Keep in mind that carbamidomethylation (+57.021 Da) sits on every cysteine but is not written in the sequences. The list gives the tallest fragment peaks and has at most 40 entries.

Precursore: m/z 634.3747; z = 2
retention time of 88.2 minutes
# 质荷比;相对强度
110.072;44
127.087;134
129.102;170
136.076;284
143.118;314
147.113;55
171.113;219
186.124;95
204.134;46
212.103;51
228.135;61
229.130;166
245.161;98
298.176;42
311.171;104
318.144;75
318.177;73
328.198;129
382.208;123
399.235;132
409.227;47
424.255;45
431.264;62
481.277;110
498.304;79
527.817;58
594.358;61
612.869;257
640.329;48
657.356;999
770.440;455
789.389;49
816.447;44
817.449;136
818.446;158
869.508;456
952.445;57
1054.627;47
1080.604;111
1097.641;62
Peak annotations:
mz,ion
129.102,y1-H2O
147.113,y1
186.124,a2
204.134,y2
228.135,int LN
318.177,y3
382.208,b4-NH3
399.235,b4
431.264,y4
481.277,b5-NH3
498.304,b5
527.817,y10(2+)
594.358,b6-NH3
640.329,y6-NH3
657.356,y6
770.440,y7
869.508,y8
1054.627,y10
Best candidate: (carb)-AVGKVIPELNGK
Reliability: medium, 80%
Competing matches: AVGK(carb)VIPELNGK (very low, 15%)
Protein: Glyceraldehyde-3-phosphate dehydrogenase (GAPDH, P04406)
Position in protein: 216-227
Taxon: Homo sapiens

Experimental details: Sample: Homo sapiens. Recorded for this sample: material: glioblastoma cell line cells. The fragments were produced by HCD.